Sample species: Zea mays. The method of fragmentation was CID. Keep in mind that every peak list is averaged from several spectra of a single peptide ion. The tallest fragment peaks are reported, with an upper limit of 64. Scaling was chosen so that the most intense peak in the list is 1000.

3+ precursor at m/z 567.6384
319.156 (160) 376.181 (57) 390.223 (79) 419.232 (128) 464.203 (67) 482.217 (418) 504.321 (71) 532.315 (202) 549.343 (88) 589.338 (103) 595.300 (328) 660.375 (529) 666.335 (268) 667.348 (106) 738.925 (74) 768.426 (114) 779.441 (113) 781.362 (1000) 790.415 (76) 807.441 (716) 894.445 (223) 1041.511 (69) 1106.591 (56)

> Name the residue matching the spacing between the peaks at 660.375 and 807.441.
A difference of 147.066 is observed; it matches phenylalanine (F), residue mass 147.068.

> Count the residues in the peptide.
It has 15 residues.

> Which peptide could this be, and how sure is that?
APHIIQFLDALYN[Deamidated]GK
Match confidence: 99%
Close rivals: none

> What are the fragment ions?
mz,ion
781.362,y7
807.441,b7
660.375,b6
482.217,y4
595.300,y5
666.335,y6
894.445,y8
532.315,b5
319.156,y3
419.232,b4
779.441,a7
667.348,y6+i
589.338,internal-PHIIQ
790.415,b7-NH3
504.321,a5
1041.511,y9
464.203,y4-H2O
376.181,internal-FLD
1106.591,b10

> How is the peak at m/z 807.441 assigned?
Peak m/z 807.441 -> b7: the first 7 residues (APHIIQF), charge 1+.

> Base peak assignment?
Identity of m/z 781.362: y7 - the last 7 residues (DALYNGK), charge 1+.

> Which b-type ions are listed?
b4, b5, b6, b7 and b10.

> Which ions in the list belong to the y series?
y3, y4, y5, y6, y7, y8 and y9.